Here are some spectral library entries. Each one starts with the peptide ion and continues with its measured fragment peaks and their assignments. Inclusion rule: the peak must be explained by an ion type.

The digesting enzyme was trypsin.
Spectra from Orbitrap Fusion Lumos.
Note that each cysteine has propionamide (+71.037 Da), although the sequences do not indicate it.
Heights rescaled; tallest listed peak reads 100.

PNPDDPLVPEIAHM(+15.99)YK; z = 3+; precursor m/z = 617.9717
picco 129.102: 19 [y_1-H2O]
picco 136.076: 12 [immonium Y]
picco 147.113: 7 [y_1]
picco 184.109: 14 [a_2]
picco 199.108: 14 [internal-PE-CO]
picco 211.144: 18 [internal-PL]
picco 212.103: 43 [b_2]
picco 227.103: 17 [internal-PE]
picco 326.169: 10 [internal-DPL]
picco 328.116: 19 [internal-PDD]
picco 457.216: 9 [y_3]
picco 470.751: 7 [y_8-CH4SO++]
picco 502.750: 46 [y_8++]
picco 521.204: 13 [b_5-H2O]
picco 530.271: 11 [y_4-CH4SO]
picco 538.250: 17 [internal-PDDPL]
picco 539.211: 50 [b_5]
picco 548.282: 8 [internal-PEIAH]
picco 594.267: 13 [y_4]
picco 600.316: 8 [y_10-NH3++]
picco 636.265: 17 [b_6]
picco 637.316: 9 [internal-PDDPLV]
picco 665.310: 16 [y_5]
picco 749.346: 43 [b_7]
picco 778.391: 18 [y_6]
picco 907.421: 11 [y_7]
picco 940.487: 49 [y_8-CH4SO]
picco 1004.487: 100 [y_8]
picco 1103.545: 10 [y_9]
Reliability: 0.99